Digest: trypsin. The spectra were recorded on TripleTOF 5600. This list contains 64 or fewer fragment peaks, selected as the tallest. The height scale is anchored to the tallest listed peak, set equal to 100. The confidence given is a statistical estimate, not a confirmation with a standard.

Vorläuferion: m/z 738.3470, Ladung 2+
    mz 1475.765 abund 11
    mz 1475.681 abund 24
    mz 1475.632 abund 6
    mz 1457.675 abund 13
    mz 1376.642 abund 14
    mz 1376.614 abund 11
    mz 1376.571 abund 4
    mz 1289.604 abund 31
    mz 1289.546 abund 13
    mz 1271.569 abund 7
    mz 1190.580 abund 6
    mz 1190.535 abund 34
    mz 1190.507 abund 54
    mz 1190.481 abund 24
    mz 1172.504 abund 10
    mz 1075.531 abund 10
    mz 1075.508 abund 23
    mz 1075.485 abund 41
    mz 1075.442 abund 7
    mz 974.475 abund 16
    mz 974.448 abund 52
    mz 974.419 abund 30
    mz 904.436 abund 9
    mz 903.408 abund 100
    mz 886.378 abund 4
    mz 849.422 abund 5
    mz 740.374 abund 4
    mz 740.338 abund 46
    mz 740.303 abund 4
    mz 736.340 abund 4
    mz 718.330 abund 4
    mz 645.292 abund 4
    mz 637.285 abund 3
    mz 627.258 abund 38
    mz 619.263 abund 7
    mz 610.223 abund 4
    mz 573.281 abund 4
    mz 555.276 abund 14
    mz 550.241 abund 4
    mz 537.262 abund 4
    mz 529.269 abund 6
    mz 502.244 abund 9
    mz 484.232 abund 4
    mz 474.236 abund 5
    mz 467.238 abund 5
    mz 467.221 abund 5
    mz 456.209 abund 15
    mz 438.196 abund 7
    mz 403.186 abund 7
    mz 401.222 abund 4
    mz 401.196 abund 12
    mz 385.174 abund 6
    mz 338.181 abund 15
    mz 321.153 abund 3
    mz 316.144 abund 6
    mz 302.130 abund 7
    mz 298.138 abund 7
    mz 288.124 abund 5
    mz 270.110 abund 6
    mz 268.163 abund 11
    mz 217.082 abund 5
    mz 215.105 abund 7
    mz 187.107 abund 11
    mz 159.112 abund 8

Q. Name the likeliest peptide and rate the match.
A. VSVDTAYLC(+57.02)EYR, secure, 99%

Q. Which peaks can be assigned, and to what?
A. a2 = 159.11 | b2 = 187.11 | internal-DT = 217.08 | b3-H2O = 268.16 | y2-NH3 = 321.15 | y2 = 338.18 | b4 = 401.20 | y3 = 467.22 | b5-H2O = 484.23 | b5 = 502.24 | b6-H2O = 555.28 | b6 = 573.28 | y4-NH3 = 610.22 | y4 = 627.26 | y10++ = 645.29 | b7-H2O = 718.33 | b7 = 736.34 | y5 = 740.34 | b8 = 849.42 | y6-NH3 = 886.38 | y6 = 903.41 | y7 = 974.45 | y8 = 1075.49 | y9-H2O = 1172.50 | y9 = 1190.51 | y10-H2O = 1271.57 | y10 = 1289.60 | y11 = 1376.61 | p = 1475.68